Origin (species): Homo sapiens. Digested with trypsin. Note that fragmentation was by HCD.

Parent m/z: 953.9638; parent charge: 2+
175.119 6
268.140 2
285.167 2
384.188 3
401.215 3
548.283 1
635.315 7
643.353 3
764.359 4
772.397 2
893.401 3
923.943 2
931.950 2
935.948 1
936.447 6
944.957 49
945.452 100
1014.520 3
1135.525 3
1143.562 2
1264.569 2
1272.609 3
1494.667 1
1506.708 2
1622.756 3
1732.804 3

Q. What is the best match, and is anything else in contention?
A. QRKTEELEEESFPER, 0.99

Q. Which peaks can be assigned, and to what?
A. y1 at 175.119; y3 at 401.215; y4 at 548.283; y5 at 635.315; y6 at 764.359; y7 at 893.401; y9 at 1135.525; y10 at 1264.569; y12 at 1494.667; y13 at 1622.756; b2 at 285.167; b5 at 643.353; b6 at 772.397; b8 at 1014.520; b9 at 1143.562; b10 at 1272.609; b12 at 1506.708; b14 at 1732.804; y3-NH3 at 384.188; b2-NH3 at 268.140; precursor-H2O++ at 944.957; precursor-NH3++ at 945.452

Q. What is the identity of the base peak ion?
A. That's precursor-NH3++ at m/z 945.452, in other words the whole peptide after loss of ammonia.

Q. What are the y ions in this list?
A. y1, y3, y4, y5, y6, y7, y9, y10, y12 and y13.